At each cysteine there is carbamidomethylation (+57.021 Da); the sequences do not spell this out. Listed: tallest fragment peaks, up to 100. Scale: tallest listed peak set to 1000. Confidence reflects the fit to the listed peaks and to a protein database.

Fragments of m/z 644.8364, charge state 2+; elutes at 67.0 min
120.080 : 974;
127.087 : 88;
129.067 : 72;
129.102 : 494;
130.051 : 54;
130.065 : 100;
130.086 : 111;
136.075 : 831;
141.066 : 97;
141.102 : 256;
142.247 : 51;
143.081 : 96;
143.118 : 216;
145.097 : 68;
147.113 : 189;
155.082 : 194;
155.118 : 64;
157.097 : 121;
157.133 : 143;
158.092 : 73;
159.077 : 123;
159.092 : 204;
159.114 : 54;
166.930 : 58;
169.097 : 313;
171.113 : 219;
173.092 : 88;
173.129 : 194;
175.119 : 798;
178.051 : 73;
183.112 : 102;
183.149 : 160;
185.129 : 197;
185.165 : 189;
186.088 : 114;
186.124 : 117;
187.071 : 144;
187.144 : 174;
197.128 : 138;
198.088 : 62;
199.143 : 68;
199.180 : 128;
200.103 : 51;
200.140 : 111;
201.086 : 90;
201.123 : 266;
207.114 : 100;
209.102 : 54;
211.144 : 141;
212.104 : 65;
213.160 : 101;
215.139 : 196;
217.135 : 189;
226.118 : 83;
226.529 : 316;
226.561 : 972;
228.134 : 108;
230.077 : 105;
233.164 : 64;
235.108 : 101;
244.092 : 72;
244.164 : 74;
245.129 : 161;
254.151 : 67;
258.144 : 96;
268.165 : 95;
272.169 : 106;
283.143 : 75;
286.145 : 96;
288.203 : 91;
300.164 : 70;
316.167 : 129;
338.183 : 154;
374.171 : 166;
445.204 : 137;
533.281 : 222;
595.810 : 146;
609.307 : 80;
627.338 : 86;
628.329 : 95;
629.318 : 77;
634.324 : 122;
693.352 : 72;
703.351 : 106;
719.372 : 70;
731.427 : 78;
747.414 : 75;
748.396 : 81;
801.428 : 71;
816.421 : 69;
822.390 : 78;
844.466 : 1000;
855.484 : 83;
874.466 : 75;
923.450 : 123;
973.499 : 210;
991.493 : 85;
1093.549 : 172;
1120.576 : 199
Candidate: APFEPLTPGGFR, probability 99%
Mods: none | Theoretical neutral mass: 1287.6612 Da | Precursor mass error: -2.3 ppm | Intensity explained: 30% | Bond coverage: 8 of 11 | Measured neutral mass: 1287.658 Da | Order not shown by the fragments: P8-F11
Labelled peaks:
175.119  y1+ +R
533.281  y5+
634.324  y6+ +T
747.414  y7+ +L
844.466  y8+ +P
973.499  y9+ +E
1120.576  y10+ +F
609.307  y11++ +P
169.097  b2+ +AP
316.167  b3+ +F
445.204  b4+ +E
158.092  y1-NH3+
141.102  a2+
212.104  int. PGG
374.171  int. PFE
120.080  imm F

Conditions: Conditions of this sample: material: tomb wall material. Enzymatic digestion was performed using trypsin. MS/MS acquired on Orbitrap Exploris 480.